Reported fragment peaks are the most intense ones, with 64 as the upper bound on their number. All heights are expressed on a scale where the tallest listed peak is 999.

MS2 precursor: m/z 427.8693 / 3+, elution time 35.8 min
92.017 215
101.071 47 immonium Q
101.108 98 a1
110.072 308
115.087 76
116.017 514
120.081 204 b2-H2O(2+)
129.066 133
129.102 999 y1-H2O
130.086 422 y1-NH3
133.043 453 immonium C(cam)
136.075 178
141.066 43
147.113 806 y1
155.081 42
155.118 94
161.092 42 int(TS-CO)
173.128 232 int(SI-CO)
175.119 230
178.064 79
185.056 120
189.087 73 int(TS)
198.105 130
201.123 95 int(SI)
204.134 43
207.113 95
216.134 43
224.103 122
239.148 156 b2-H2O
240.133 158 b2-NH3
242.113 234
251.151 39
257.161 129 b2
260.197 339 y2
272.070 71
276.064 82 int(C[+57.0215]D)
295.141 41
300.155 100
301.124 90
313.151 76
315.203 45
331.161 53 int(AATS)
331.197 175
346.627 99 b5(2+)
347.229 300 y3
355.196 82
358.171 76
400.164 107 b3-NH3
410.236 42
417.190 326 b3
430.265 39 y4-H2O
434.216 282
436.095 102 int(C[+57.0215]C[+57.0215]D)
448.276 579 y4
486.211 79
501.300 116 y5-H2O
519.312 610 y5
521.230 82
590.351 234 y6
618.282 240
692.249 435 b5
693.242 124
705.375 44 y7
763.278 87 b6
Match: KQC[+57.0215]C[+57.0215]DAATSIK, probability 99%
Modifications: carbamidomethylation on C3 and carbamidomethylation on C4 | Calculated mass: 1280.5853 Da | Share of listed intensity explained: 63% | Bond coverage: 9 of 10 | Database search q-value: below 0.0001

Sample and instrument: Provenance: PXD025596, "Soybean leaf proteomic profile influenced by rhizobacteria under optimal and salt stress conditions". The biological material was derived from Glycine max. Recorded for this sample: material: leaf; setting: growth chamber, vermiculite; time: 28 days after planting. The proteins underwent trypsin digestion. The peptides were measured on Q Exactive HF.